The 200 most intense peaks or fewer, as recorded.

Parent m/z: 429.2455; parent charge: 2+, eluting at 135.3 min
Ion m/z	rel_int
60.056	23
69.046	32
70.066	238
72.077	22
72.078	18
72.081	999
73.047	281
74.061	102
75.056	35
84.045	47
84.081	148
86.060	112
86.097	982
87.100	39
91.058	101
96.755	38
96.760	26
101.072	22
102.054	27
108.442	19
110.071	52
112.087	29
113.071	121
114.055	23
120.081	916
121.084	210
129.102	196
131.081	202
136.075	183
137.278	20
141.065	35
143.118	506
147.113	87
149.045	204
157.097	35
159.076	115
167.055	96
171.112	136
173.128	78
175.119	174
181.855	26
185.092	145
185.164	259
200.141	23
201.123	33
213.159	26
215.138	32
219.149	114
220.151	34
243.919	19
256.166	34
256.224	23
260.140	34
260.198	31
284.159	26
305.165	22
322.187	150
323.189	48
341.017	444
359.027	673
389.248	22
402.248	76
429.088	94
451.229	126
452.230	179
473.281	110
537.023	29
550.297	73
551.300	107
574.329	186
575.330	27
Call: [Acetyl]-AAVTAINR (high, 99%)
Chemical formula: C36H64N12O12 | Precursor mass error: -0.3 ppm | Order taken from the database: I6-N7
Ion assignments: imm V (72.081), imm L/I (86.097), y5 (574.329), y1 (175.119), b2 (185.092), a1 (86.060), y4 (473.281), imm T (74.061), y3 (402.248), imm L/I iso1 (87.100), a2 (157.097), a3 (256.166), imm R-NH3 (112.087), y5 iso1 (575.330), b3 (284.159), b1 (114.055)

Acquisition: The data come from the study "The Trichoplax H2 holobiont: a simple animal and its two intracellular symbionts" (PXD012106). The sample originates from Trichoplax sp. H2. Sample conditions: material: whole animals. Enzymatic digestion was performed using trypsin. For these measurements the instrument was Q Exactive and fragmentation was done by HCD.